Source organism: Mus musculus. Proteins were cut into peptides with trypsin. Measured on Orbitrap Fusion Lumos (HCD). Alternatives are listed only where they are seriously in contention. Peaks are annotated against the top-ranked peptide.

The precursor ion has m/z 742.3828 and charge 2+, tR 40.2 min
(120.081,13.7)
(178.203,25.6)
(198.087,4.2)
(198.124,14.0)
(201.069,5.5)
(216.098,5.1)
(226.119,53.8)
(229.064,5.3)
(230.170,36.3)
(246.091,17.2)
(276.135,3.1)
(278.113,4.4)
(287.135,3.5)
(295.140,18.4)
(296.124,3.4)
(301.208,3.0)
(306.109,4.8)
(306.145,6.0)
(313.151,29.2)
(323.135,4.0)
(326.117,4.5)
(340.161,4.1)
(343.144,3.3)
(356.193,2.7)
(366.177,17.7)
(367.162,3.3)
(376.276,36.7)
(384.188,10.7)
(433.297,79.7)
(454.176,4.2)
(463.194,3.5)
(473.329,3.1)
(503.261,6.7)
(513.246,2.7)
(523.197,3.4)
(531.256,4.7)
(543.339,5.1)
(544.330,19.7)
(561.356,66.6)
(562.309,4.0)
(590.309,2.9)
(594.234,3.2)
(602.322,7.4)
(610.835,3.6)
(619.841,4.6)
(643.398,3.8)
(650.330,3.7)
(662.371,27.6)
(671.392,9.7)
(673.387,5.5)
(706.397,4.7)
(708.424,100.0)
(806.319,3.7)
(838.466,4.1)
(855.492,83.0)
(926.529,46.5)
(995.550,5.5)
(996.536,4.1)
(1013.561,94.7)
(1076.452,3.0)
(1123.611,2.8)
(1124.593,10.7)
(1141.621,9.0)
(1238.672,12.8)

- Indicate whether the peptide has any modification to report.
  Yes, as follows: a TMT 6/10/11-plex tag on K11.

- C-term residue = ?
  That is lysine (K).

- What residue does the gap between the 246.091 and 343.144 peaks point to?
  The observed gap, 97.053, agrees with the residue mass of proline (P), 97.053.

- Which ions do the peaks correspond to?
  m/z 376.276: y(1) +K[+229.1629]
m/z 433.297: y(2) +G
m/z 561.356: y(3) +Q
m/z 708.424: y(4) +F
m/z 855.492: y(5) +F
m/z 926.529: y(6) +A
m/z 1013.561: y(7) +S
m/z 1141.621: y(8) +Q
m/z 1238.672: y(9) +P
m/z 619.841: y(9)++
m/z 246.091: b(2) +MN
m/z 343.144: b(3) +P
m/z 544.330: y(3)-NH3
m/z 838.466: y(5)-NH3
m/z 995.550: y(7)-H2O
m/z 996.536: y(7)-NH3
m/z 1123.611: y(8)-H2O
m/z 1124.593: y(8)-NH3
m/z 562.309: y(8)-H2O++
m/z 610.835: y(9)-H2O++
m/z 229.064: b(2)-NH3
m/z 326.117: b(3)-NH3
m/z 454.176: b(4)-NH3
m/z 198.087: internal-QS-H2O
m/z 198.124: internal-PQ-CO
m/z 216.098: internal-QS
m/z 226.119: internal-PQ
m/z 276.135: internal-FQ
m/z 287.135: internal-QSA
m/z 295.140: internal-PQS-H2O
m/z 306.145: internal-SAF
m/z 313.151: internal-PQS
m/z 340.161: internal-NPQ
m/z 384.188: internal-PQSA
m/z 531.256: internal-PQSAF
m/z 120.081: F immonium
m/z 230.170: tag ion

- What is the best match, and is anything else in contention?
    MNPQSAFFQGK[+229.1629] (near certain, 99%)

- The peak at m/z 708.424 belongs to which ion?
  The identity of the m/z 708.424 peak is y(4): the last 4 residues (FQGK), charge 1+.

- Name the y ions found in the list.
  y1, y2, y3, y4, y5, y6, y7, y8 and y9.

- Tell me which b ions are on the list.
  b2 and b3.

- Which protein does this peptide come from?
  Sterol carrier protein 2 (Scp2, P32020), residues 512 to 522.